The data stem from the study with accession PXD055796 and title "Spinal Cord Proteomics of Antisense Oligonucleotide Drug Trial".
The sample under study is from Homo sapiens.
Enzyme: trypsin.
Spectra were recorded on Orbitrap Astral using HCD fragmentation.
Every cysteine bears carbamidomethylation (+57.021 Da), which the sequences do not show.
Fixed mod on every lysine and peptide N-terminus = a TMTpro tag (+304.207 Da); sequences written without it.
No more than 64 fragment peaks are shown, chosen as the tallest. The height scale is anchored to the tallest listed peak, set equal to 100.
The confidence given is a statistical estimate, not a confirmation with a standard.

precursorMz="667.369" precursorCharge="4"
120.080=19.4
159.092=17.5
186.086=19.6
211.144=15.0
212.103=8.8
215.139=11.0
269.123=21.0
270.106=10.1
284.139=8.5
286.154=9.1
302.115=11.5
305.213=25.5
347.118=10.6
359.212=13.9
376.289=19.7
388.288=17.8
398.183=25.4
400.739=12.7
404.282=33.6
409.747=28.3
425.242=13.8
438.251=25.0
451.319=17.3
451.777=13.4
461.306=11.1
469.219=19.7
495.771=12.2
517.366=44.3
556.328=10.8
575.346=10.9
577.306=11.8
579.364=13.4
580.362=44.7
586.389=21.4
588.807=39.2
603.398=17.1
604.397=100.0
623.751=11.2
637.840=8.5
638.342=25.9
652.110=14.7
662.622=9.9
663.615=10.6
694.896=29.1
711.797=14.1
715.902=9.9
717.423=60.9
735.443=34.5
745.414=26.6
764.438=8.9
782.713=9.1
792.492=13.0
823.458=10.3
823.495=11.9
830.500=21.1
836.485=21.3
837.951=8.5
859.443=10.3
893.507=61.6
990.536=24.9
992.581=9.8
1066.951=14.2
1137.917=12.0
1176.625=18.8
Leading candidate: VLSMTGVGQTLVWCLHKE
Confidence: 0.99
Alternatives: none close
Elemental formula: C107[13C]14H198N26[15N]4O32S2; Calculated monoisotopic mass: 2665.4581 Da; Matched intensity: 60%; Bond coverage: 15 of 17; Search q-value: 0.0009; Taxon: Homo sapiens
Peak identities: 604.397 b3 | 893.507 b6 | 717.423 y3 | 580.362 y2 | 517.366 b2 | 588.807 y6^2 | 735.443 b4 | 404.282 b1 | 694.896 y8^2 | 745.414 y9^2 | 638.342 y7^2 | 305.213 intact tag | 990.536 y5 | 586.389 b3-H2O | 836.485 b5 | 830.500 y4 | 376.289 a1 | 186.086 int. GQ | 1176.625 y6 | 159.092 immonium W | 359.212 y3^2 | 495.771 y5^2 | 215.139 int. TL | 347.118 int. WC | 992.581 b7 | 286.154 int. VW | 837.951 y11^2